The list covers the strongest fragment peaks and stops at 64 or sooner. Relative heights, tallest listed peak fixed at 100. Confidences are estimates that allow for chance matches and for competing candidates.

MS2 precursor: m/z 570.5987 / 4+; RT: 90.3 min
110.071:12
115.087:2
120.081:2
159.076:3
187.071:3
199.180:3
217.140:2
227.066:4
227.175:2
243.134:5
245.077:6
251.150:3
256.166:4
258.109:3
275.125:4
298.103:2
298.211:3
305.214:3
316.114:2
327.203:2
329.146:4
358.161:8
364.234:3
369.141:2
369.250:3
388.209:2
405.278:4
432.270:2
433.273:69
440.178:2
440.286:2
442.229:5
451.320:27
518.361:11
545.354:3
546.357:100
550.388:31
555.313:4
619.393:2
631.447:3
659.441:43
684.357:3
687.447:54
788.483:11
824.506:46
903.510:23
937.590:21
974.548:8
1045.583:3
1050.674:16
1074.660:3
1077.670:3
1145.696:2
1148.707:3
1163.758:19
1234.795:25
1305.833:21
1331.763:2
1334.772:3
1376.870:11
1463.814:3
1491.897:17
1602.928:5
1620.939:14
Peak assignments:
* 546.36 = b2
* 433.27 = b1
* 687.45 = y3
* 824.51 = y4
* 659.44 = b3
* 550.39 = y2
* 451.32 = y1
* 1234.80 = y8
* 903.51 = b5
* 1305.83 = y9
* 937.59 = y5
* 1163.76 = y7
* 1491.90 = y11
* 1050.67 = y6
* 1620.94 = y12
* 110.07 = Imm-H
* 518.36 = a2
* 788.48 = b4
* 1376.87 = y10
* 974.55 = b6
* 358.16 = internal LED
* 245.08 = internal ED
* 1602.93 = y12-H2O
* 243.13 = internal LE
* 256.17 = internal AAL
* 329.15 = internal DAAA
* 275.13 = internal HH
* 227.07 = internal ED-H2O
* 405.28 = a1
* 298.21 = internal ALI
* 369.25 = internal AALI
* 258.11 = internal DAA
* 305.21 = cleaved tag
* 251.15 = internal IH
* 631.45 = a3
* 159.08 = internal DA-CO
* 187.07 = internal DA
* 364.23 = internal IIH
* 199.18 = internal IL-CO
* 1045.58 = b7
* 227.18 = internal IL
* 388.21 = internal IHH
* 327.20 = internal AAAL
* 316.11 = internal EDA
* 298.10 = internal EDA-H2O
Sequence: (+304.21)-QILEDAAALIIHHVK(+304.21)
Conf.: very high, 99%
Alternative assignments: none close
Modifications: a TMTpro tag on the N-terminus and a TMTpro tag on K15 | Molecular formula: C92[13C]14H177N23[15N]4O27 | Theoretical neutral mass: 2278.3658 Da | Mass error: -0.1 ppm | Matched intensity: 93% | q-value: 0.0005 | Residues the ladder does not order: none

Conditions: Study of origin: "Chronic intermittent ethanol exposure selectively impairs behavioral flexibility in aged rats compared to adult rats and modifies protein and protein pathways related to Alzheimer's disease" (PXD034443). Sample source (organism): Rattus norvegicus. Enzymatic digestion was performed using trypsin. The data come from Q Exactive HF.